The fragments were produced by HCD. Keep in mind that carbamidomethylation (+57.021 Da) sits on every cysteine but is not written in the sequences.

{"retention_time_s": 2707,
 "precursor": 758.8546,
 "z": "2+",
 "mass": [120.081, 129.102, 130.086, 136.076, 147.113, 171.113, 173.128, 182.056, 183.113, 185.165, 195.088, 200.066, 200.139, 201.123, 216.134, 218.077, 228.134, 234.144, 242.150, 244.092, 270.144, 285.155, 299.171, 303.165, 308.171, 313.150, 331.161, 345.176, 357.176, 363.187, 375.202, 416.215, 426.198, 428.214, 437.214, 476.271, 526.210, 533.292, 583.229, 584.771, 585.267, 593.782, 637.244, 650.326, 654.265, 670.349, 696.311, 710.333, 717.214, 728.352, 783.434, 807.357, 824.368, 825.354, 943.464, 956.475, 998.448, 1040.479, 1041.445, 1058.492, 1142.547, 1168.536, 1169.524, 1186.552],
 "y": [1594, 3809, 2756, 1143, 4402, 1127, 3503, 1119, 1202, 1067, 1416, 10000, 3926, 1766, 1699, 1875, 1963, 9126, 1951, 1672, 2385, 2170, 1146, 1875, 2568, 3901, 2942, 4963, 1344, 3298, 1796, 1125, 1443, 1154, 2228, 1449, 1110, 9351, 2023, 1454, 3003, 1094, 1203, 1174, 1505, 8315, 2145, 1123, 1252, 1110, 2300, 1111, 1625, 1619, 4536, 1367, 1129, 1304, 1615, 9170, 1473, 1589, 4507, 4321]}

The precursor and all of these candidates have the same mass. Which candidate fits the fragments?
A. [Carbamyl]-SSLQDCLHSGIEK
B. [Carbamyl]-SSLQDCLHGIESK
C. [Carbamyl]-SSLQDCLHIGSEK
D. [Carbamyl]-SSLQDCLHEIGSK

Candidate B, [Carbamyl]-SSLQDCLHGIESK.

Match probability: 99%
Annotation: 200.066 [b2-18], 533.292 [y5], 1058.492 [y9], 234.144 [y2], 670.349 [y6], 345.176 [y3-18], 943.464 [y8], 1169.524 [y10-17], 147.113 [y1], 1186.552 [y10], 313.150 [b3-18], 129.102 [y1-18], 173.128 [internal SL-28], 363.187 [y3], 585.267 [y10-17(2+)], 331.161 [b3], 130.086 [y1-17], 308.171 [internal LHG], 783.434 [y7], 437.214 [internal HGIE], 242.150 [internal LQ], 218.077 [b2], 303.165 [a3], 201.123 [internal SL], 216.134 [y2-18], 244.092 [internal QD], 1041.445 [b9], 1168.536 [y10-18], 584.771 [y10-18(2+)], 476.271 [y4], 195.088 [internal HG], 357.176 [internal LQD], 1040.479 [y9-18], 183.113 [internal SL-18], 650.326 [y11(2+)], 171.113 [internal GI], 526.210 [internal DCLH], 593.782 [y10(2+)]